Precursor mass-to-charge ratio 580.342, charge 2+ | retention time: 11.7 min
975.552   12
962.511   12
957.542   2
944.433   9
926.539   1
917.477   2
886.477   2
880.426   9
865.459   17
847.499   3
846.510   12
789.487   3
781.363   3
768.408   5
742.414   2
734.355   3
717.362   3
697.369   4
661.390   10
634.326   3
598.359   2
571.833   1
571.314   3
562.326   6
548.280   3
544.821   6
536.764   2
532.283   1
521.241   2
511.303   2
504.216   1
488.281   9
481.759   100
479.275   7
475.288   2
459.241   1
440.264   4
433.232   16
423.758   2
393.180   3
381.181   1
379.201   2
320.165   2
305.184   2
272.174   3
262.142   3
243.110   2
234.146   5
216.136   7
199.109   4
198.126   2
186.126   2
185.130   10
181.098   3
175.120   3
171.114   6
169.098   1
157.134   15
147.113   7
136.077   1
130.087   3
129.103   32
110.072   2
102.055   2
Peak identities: Imm-E at 102.06, y1-H2O+ at 129.10, y1-NH3+ at 130.09, y1+ at 147.11, a2+ at 157.13, b2+ at 185.13, y2-H2O+ at 216.14, y2+ at 234.15, y3+ at 305.18, y9++ at 423.76, y5+ at 475.29, y10-H2O++ at 479.28, y10++ at 488.28, y11++ at 544.82, y6+ at 562.33, p-NH3++ at 571.83, b6+ at 598.36, y7+ at 661.39, b8+ at 742.41, y8+ at 789.49, y9+ at 846.51, b10+ at 926.54, y10-H2O+ at 957.54, y10+ at 975.55
Matches: {"ALEGKVSGLASK": "firm, 99%"}
Molecular formula: C50H90N14O17 | Calculated monoisotopic mass: 1158.6608 Da | Share of listed intensity explained: 39% | Cleavages seen: 11 of 11 | Residues the ladder does not order: none
Probable second peptide in the scan: SKYM[+15.9949]IQMDK, 2+, precursor 580.28. Ions: y2+ at 262.14, b3+ at 379.20, y3+ at 393.18, y4+ at 521.24, y5+ at 634.33, y6+ at 781.36, y7+ at 944.43

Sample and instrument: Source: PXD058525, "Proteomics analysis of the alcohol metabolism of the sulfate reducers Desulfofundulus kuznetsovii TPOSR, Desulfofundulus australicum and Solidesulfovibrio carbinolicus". Conditions of this sample: material: cells; genotype: wild type; treatment: electron donor: ethanol; dose: 20 mM; medium: sulfate basal medium with cobalt and vitamin B12; time: mid-exponential phase. Proteins were cut into peptides with trypsin. The mass spectrometer used was Orbitrap Exploris 480, with HCD as the fragmentation method.